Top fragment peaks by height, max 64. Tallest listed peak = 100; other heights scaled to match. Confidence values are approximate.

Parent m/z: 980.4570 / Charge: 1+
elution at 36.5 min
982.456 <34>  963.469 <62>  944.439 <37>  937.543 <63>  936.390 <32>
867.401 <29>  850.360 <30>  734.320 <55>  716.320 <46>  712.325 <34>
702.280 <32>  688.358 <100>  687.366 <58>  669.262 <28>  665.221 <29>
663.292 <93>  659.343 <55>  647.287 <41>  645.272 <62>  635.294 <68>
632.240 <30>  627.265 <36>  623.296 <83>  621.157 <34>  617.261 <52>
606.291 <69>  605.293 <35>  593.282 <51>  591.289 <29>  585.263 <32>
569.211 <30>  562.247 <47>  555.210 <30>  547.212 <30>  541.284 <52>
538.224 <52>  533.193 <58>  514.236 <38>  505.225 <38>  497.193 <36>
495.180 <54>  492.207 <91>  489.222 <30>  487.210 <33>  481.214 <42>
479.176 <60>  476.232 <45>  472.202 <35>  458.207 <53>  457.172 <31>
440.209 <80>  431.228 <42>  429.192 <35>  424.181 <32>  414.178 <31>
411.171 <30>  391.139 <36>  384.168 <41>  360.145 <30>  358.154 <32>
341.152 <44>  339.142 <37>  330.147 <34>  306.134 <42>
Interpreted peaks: y5 = 476.232; y6 +F = 623.296; b3 +EEV = 358.154; b4 +F = 505.225; b5 +G = 562.247; b6 +T = 663.292; b7 +A = 734.320; y6-H2O = 605.293; b4-H2O = 487.210; b6-H2O = 645.272; b7-H2O = 716.320; a6 = 635.294
Proposed sequence: EEVFGTADL
Match confidence: near certain
Chemical formula: C43H65N9O17; Error: -0.1 ppm; Explained intensity: 22%; Source protein: DnaJ homolog subfamily C member 9 (DNAJC9, Q8WXX5); Protein's organism: Homo sapiens; Measured neutral mass: 979.450 Da; Residues the ladder does not order: E1-V3, D8-L9

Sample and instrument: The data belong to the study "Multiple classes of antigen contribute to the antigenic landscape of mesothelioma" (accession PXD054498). The sample originates from Homo sapiens. Sample details: material: pleural effusion cells; clinical group: epithelioid malignant pleural mesothelioma; extract: HLA class I peptides (W6/32 immunoprecipitation). Enzyme: none (no digestion step). Spectra from Bruker Daltonics timsTOF series.